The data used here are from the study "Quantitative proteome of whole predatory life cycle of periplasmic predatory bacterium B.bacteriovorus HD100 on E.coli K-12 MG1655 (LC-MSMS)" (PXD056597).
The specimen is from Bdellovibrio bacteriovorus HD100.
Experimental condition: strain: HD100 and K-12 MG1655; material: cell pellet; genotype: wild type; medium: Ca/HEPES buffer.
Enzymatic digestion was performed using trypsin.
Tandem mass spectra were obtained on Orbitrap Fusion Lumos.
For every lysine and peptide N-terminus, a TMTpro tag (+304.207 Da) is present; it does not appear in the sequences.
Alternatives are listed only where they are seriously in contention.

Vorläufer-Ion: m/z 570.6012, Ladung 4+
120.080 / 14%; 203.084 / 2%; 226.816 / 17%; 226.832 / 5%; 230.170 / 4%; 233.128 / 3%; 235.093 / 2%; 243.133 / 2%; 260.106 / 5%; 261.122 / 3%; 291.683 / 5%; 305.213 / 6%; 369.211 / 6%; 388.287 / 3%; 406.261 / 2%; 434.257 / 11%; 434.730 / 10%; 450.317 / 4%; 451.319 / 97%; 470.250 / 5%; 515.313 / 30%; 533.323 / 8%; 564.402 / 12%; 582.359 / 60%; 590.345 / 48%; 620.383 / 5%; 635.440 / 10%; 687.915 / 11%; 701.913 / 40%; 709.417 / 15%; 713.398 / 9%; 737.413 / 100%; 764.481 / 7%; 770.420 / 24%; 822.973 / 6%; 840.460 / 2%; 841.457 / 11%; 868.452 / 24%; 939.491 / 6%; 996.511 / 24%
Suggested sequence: KYEIPYIEAIK
Conf.: 99%
Runners-up: none
PTMs: only the fixed ones; Calculated mass: 2278.3758 Da; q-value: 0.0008; Source protein: Putative type 4 fimbrial biogenesis protein PilM (pilM, Q6MMP1); Position in protein: 332-342; Protein's organism: Bdellovibrio bacteriovorus; Measured neutral mass: 2278.376 Da; Residues the ladder does not order: K1-E3, I4-P5
Ion assignments:
120.080 / 14% = n/a; 203.084 / 2% = n/a; 226.816 / 17% = n/a; 226.832 / 5% = n/a; 230.170 / 4% = n/a; 233.128 / 3% = n/a; 235.093 / 2% = n/a; 243.133 / 2% = n/a; 260.106 / 5% = n/a; 261.122 / 3% = n/a; 291.683 / 5% = n/a; 305.213 / 6% = whole tag; 369.211 / 6% = n/a; 388.287 / 3% = n/a; 406.261 / 2% = n/a; 434.257 / 11% = n/a; 434.730 / 10% = n/a; 450.317 / 4% = n/a; 451.319 / 97% = y(1); 470.250 / 5% = n/a; 515.313 / 30% = b(3)²⁺; 533.323 / 8% = n/a; 564.402 / 12% = y(2); 582.359 / 60% = n/a; 590.345 / 48% = n/a; 620.383 / 5% = b(5)²⁺; 635.440 / 10% = y(3); 687.915 / 11% = n/a; 701.913 / 40% = b(6)²⁺; 709.417 / 15% = n/a; 713.398 / 9% = n/a; 737.413 / 100% = n/a; 764.481 / 7% = y(4); 770.420 / 24% = n/a; 822.973 / 6% = b(8)²⁺; 840.460 / 2% = n/a; 841.457 / 11% = n/a; 868.452 / 24% = n/a; 939.491 / 6% = n/a; 996.511 / 24% = n/a
Apparently also in the isolation window: EVGFMAGMMK, charge 3, m/z 570.31; its peaks: b(2) 533.323, y(2) 582.359, b(3) 590.345, y(3) 713.398, b(4) 737.413, y(4) 770.420, y(5) 841.457, b(5) 868.452, b(6) 939.491, b(7) 996.511